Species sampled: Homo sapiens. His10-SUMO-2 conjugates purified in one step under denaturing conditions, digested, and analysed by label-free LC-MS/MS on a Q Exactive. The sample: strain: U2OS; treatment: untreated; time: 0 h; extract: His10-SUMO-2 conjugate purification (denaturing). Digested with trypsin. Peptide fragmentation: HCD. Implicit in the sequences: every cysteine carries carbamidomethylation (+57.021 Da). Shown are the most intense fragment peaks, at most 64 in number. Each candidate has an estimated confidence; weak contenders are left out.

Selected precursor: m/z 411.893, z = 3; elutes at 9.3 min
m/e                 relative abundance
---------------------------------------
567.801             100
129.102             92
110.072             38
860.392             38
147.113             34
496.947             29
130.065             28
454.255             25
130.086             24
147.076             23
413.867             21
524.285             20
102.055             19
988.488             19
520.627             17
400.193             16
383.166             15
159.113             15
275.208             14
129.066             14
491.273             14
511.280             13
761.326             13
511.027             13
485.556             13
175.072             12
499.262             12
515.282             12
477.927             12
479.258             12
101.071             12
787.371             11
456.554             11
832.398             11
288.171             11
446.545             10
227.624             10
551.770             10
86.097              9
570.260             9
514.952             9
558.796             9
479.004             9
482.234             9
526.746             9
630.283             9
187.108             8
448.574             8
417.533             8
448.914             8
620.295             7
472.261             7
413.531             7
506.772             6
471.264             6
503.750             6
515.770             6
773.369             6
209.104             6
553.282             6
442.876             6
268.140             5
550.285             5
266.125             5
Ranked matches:
* VSQREEMVKK	very strong
Calculated mass: 1232.6547 Da | Matched intensity: 43% | Observed mass: 1232.657 Da
Ion assignments: y9^2 567.801 | y1-18 129.102 | b7 860.392 | y1 147.113 | y1-17 130.086 | y8^2 524.285 | imm(E) 102.055 | a2 159.113 | y2 275.208 | y8-18^2 515.282 | imm(Q) 101.071 | a7 832.398 | b4-17^2 227.624 | y9-18^2 558.796 | b2 187.108 | b4 471.264 | y8-17^2 515.770